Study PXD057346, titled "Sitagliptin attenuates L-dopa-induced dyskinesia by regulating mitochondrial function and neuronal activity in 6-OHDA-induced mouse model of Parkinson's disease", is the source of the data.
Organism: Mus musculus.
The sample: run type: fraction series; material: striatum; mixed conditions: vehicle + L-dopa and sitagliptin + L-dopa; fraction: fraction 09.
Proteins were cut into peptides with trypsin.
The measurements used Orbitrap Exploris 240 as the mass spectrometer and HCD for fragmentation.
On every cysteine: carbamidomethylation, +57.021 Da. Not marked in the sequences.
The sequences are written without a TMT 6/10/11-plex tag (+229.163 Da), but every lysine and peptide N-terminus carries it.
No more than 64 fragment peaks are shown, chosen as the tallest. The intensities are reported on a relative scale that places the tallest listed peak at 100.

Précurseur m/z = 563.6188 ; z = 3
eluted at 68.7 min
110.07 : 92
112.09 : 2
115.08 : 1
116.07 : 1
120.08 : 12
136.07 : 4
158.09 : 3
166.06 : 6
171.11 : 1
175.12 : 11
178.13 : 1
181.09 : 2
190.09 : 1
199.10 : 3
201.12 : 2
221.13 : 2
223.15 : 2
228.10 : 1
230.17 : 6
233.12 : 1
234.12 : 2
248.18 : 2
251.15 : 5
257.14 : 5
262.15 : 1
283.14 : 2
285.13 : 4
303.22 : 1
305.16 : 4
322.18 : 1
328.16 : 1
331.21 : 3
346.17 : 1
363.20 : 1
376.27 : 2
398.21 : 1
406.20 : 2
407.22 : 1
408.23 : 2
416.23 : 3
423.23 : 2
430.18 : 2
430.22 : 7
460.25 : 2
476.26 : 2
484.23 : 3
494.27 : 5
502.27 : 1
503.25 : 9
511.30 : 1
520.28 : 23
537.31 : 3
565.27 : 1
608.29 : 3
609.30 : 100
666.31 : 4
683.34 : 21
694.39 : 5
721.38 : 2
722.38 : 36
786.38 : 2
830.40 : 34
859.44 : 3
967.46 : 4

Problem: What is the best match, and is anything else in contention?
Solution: TYDIHFYPTFR
Posterior probability: 0.99

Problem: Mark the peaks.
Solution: 110.07 = imm H | 112.09 = imm R-NH3 | 120.08 = imm F | 136.07 = imm Y | 158.09 = y1-NH3 | 171.11 = internal-PT-CO | 175.12 = y1 | 181.09 = internal-PT-H2O | 199.10 = internal-PT | 223.15 = internal-IH-CO | 230.17 = intact tag | 251.15 = internal-IH | 257.14 = internal-HF-CO | 285.13 = internal-HF | 303.22 = a1 | 305.16 = y2-NH3 | 322.18 = y2 | 328.16 = internal-PTF-H2O | 331.21 = b1 | 346.17 = internal-PTF | 398.21 = internal-IHF | 406.20 = y3-NH3 | 423.23 = y3 | 430.22 = b5^2+ | 484.23 = y7^2+ | 494.27 = b2 | 502.27 = y4-H2O | 503.25 = y4-NH3 | 520.28 = y4 | 609.30 = b3 | 666.31 = y5-NH3 | 683.34 = y5 | 694.39 = a4 | 722.38 = b4 | 830.40 = y6 | 859.44 = b5 | 967.46 = y7

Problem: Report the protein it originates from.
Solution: Sulfhydryl oxidase 2 (Qsox2, Q3TMX7), residues 127 to 137.

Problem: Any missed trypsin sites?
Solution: It has none.